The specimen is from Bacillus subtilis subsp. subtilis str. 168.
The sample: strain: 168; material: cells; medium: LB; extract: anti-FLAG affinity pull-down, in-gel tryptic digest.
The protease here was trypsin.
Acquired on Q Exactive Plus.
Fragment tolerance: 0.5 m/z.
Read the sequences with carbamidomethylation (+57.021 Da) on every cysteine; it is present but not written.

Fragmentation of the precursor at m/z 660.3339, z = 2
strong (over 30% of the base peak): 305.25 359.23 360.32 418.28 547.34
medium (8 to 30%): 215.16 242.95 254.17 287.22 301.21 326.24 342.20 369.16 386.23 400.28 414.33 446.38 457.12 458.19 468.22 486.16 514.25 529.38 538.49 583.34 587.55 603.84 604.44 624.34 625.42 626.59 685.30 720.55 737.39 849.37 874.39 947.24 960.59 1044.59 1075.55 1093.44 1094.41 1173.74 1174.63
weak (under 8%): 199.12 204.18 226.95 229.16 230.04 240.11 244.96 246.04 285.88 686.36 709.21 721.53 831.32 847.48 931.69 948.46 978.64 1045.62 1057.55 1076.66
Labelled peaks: 547.34 = y9++; 583.34 = y5; 587.55 = b10++; 1173.74 = b10; 603.84 = y10++; 1093.44 = y9; 849.37 = y7; 1075.55 = y9-H2O; 1044.59 = b9; 1094.41 = y9 iso1; 737.39 = b6; 720.55 = y6; 1174.63 = b10 iso1; 342.20 = b3; 446.38 = y4; 874.39 = b7; 960.59 = y8-H2O; 1076.66 = y9-H2O iso1; 931.69 = b8; 978.64 = y8; 721.53 = y6 iso1; 1045.62 = b9 iso1; 199.12 = a2; 831.32 = y7-H2O
Proposed peptide: LLDEEHHGLEK (confidence 99%)
Monoisotopic mass: 1318.6517 Da | Precursor mass error: +1.1 ppm | Cleavages seen: 10 of 10 | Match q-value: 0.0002 | Protein match: Lon protease 1 (lon1, P37945) | Location: 317-327 | Species: Bacillus subtilis | Measured neutral mass: 1318.653 Da | Stretches of unproven order: none